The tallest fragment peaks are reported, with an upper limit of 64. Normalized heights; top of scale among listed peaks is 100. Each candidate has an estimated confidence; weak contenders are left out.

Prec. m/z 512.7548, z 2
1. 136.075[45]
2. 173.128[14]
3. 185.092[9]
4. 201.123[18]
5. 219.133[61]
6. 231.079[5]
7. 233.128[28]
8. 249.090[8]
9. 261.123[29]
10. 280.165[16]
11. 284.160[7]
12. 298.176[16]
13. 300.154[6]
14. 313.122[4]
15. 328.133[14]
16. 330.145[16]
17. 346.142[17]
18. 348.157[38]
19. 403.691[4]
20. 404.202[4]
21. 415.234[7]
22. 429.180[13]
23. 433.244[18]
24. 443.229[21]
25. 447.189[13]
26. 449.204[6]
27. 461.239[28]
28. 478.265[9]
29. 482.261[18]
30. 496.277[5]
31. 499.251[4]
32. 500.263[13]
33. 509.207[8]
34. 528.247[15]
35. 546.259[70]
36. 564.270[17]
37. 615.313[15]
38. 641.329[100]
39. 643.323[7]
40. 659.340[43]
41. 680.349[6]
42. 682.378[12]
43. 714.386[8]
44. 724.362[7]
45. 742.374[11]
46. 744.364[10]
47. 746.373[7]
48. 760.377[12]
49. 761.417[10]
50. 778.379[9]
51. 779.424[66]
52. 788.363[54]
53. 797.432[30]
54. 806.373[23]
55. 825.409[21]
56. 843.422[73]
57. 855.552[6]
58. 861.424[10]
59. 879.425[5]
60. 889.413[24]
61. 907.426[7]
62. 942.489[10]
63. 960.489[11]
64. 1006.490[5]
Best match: YPSLPTM[+15.9949]TV [85%]; PYSLPTM[+15.9949]TV [10%]
The peaks leave doubt about the order of one residue pair.
Mods: oxidation on M7
Calculated monoisotopic mass: 1023.4947 Da
Error: +0.4 ppm
Intensity explained: 70%
Cleavages seen: 6 of 8
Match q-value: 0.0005
From protein: Immunoglobulin-binding protein 1 (IGBP1, P78318)
Organism: Homo sapiens
Peaks accounted for (first sequence): imm. Y = 136.075; int. PS = 185.092; y2-H2O = 201.123; y2 = 219.133; int. TM[+15.9949]-H2O = 231.079; a2 = 233.128; int. TM[+15.9949] = 249.090; b2 = 261.123; int. PSL-H2O = 280.165; int. PSL = 298.176; int. PTM[+15.9949]-H2O = 328.133; b3-H2O = 330.145; int. PTM[+15.9949] = 346.142; b3 = 348.157; a4 = 433.244; b4-H2O = 443.229; int. PTM[+15.9949]T = 447.189; y4-H2O = 449.204; b4 = 461.239; int. PSLPT = 496.277; y5-H2O = 546.259; y5 = 564.270; b6-H2O = 641.329; b6 = 659.340; b7-CH4SO = 742.374; y7-H2O = 746.373; a7 = 778.379; b7-H2O = 788.363; b7 = 806.373; y8-H2O = 843.422; a8 = 879.425; b8-H2O = 889.413; b8 = 907.426

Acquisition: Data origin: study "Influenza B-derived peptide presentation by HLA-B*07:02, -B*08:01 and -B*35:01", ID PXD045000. Taxon: Homo sapiens. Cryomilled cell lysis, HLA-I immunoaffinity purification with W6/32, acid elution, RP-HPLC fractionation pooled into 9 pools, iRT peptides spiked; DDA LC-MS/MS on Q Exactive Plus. Sample details: strain: C1R.B*07:02; material: B-lymphoblastoid cells; genotype: transfected with HLA-B*07:02; treatment: uninfected; extract: HLA class I peptides immunopurified with W6/32 antibody; fraction: pool 3. Was there a digestion step? No, the peptides were measured without protease treatment.